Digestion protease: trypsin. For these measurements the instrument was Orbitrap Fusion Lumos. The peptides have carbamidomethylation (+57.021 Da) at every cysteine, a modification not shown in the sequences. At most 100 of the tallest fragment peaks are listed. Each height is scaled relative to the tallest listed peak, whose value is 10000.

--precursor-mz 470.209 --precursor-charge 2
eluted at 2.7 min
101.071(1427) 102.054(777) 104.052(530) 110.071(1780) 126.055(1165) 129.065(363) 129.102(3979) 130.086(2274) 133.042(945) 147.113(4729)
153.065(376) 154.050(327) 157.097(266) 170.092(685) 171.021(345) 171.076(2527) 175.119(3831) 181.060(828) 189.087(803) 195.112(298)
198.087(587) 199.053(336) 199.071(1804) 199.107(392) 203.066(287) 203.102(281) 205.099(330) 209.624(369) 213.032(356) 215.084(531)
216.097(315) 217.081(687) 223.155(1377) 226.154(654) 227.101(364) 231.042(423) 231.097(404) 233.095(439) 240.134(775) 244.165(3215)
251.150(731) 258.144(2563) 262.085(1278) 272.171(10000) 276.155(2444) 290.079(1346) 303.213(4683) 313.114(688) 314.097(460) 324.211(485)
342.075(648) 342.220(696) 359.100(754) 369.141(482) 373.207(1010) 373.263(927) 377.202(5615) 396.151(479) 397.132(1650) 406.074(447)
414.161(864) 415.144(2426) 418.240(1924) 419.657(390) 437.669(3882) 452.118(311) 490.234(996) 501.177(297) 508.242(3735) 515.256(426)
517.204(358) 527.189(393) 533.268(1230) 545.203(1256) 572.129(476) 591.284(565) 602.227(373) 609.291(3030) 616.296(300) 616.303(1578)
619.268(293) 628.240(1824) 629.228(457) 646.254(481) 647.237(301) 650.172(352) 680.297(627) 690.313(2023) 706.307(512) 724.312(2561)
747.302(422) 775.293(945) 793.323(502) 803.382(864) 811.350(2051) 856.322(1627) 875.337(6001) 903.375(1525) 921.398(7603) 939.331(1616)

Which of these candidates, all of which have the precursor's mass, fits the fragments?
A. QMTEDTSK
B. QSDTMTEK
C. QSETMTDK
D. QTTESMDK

B.

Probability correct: 99%
Fragment ions: 377.20 (y3); 147.11 (y1); 129.10 (y1-H2O); 508.24 (y4); 609.29 (y5); 258.14 (y2-H2O); 724.31 (y6); 276.16 (y2); 415.14 (b4-NH3); 130.09 (y1-NH3); 811.35 (y7); 199.07 (b2-NH3); 101.07 (a1); 545.20 (b5-H2O); 490.23 (y4-H2O); 775.29 (b7-H2O); 414.16 (b4-H2O); 102.05 (imm(E)); 313.11 (b3-H2O); 198.09 (b2-H2O); 591.28 (y5-H2O); 104.05 (imm(M)); 706.31 (y6-H2O); 646.25 (b6-H2O); 314.10 (b3-NH3); 216.10 (b2); 647.24 (b6-NH3)